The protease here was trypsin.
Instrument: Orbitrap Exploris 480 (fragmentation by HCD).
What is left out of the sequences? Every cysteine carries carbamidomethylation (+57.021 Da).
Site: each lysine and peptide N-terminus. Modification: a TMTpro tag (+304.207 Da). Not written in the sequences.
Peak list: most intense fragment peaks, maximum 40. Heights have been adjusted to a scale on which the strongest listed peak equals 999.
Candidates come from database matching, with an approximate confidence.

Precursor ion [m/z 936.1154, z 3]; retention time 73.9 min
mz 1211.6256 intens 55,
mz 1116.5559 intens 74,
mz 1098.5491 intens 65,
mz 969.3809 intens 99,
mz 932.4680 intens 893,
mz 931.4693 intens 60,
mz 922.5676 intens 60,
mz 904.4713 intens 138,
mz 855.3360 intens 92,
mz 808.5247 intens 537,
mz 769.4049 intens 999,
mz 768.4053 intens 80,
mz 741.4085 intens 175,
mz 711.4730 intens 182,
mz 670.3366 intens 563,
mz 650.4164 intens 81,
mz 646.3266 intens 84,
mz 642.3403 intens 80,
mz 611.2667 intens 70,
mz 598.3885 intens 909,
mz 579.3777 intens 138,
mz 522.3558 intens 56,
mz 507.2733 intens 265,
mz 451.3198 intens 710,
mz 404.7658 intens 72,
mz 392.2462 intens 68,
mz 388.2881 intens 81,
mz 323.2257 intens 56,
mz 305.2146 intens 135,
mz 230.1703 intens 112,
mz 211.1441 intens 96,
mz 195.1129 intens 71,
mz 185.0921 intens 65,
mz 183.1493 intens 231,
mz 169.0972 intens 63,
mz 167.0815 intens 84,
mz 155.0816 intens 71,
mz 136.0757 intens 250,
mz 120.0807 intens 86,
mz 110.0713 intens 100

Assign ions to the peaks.
  451.3198 y(1) +K
  598.3885 y(2) +F
  711.4730 y(3) +I
  808.5247 y(4) +P
  404.7658 y(4)(2+)
  922.5676 y(5) +N
  392.2462 b(1) +S
  507.2733 b(2) +D
  670.3366 b(3) +Y
  769.4049 b(4) +V
  932.4680 b(5) +Y
  1116.5559 b(7) +PS
  1098.5491 b(7)-18
  1211.6256 b(8)-18
  642.3403 a(3)
  741.4085 a(4)
  904.4713 a(5)
  167.0815 internal PS-18
  183.1493 internal PI-28
  185.0921 internal PS
  211.1441 internal PI
  120.0807 imm(F)
  136.0757 imm(Y)
  305.2146 cleaved tag

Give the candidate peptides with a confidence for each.
SDYVYPSLES(+79.97)DEDNPIFK [probable, 85%] or SDYVYPS(+79.97)LESDEDNPIFK [unlikely, 15%]
The site of the modification is ambiguous.

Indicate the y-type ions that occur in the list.
y1, y2, y3, y4 and y5.

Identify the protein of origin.
Lysine-specific demethylase PHF2 (PHF2, O75151), residues 873 to 890.

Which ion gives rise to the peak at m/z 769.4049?
At m/z 769.4049 the ion is b(4), which denotes the first 4 residues (SDYV), charge 1+.

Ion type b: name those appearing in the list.
b1, b2, b3, b4, b5 and b7.